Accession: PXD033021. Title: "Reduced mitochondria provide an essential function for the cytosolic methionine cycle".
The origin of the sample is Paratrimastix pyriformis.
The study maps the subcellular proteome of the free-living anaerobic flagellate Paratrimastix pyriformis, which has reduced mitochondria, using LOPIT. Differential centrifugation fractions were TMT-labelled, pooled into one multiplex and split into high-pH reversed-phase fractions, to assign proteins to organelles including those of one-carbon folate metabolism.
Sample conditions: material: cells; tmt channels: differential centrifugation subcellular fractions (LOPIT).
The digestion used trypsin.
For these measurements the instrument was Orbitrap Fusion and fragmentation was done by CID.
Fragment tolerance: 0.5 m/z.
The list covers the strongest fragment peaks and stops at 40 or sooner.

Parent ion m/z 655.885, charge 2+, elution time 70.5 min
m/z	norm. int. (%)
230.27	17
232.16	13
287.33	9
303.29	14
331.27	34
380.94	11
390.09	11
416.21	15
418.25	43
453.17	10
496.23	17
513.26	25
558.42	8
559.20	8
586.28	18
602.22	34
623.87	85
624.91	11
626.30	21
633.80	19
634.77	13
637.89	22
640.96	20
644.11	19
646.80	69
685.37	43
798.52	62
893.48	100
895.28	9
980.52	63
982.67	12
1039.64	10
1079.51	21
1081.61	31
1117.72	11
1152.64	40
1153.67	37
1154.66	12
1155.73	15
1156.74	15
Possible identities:
1. (+229.16)-TSPAVLPSGPR, probability 0.99
Monoisotopic mass: 1309.7557 Da
Matched intensity: 53%
Bonds covered: 8 of 10
Protein's organism: Paratrimastix pyriformis
Neutral mass: 1309.755 Da
Peak labels: 893.48 is y9, 646.80 is prec-H2O^2+, 980.52 is y10, 798.52 is b6, 685.37 is b5, 418.25 is b2, 331.27 is b1, 513.26 is y5, 626.30 is y6, 586.28 is b4, 496.23 is y5-NH3, 416.21 is y4, 303.29 is a1, 982.67 is b8, 1039.64 is b9, 558.42 is a4